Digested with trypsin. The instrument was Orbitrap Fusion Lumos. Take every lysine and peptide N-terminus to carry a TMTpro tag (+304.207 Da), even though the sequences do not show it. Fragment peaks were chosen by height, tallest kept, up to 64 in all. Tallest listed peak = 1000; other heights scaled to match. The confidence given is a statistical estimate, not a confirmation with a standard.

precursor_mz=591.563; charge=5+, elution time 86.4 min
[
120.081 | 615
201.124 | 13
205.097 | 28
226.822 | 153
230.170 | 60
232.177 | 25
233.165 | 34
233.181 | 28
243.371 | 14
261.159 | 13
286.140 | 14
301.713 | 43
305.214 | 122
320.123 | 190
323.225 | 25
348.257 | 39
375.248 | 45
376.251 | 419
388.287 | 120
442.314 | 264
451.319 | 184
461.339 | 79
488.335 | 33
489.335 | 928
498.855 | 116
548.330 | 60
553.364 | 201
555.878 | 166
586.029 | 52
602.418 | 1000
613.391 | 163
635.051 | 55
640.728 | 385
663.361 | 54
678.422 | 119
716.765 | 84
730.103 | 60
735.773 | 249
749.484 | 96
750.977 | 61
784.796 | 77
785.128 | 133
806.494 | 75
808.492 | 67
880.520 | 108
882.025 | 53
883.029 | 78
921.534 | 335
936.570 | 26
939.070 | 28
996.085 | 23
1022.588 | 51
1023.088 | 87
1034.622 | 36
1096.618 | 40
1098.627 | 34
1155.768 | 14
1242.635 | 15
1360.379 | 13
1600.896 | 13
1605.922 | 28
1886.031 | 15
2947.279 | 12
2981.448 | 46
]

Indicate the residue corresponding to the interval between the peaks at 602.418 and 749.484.
The step is 147.066; phenylalanine (F) has residue mass 147.068 and matches it.

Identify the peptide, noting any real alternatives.
* AILFGDLFDKDNLKK	99%

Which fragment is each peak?
451.319: y1, 442.314: y2++, 498.855: y3++, 555.878: y4++, 613.391: y5++, 553.364: y6+++, 640.728: y8+++, 678.422: y9+++, 716.765: y10+++, 735.773: y11+++, 784.796: y12+++, 376.251: b1, 489.335: b2, 602.418: b3, 749.484: b4, 921.534: b6, 1034.622: b7, 348.257: a1, 461.339: a2, 205.097: int FG, 233.165: int LF-CO, 261.159: int LF, 286.140: int GDL, 320.123: int FGD, 663.361: int DKD, 808.492: int LFDK, 120.081: immonium F, 305.214: tag ion, 785.128: y12+++ M+1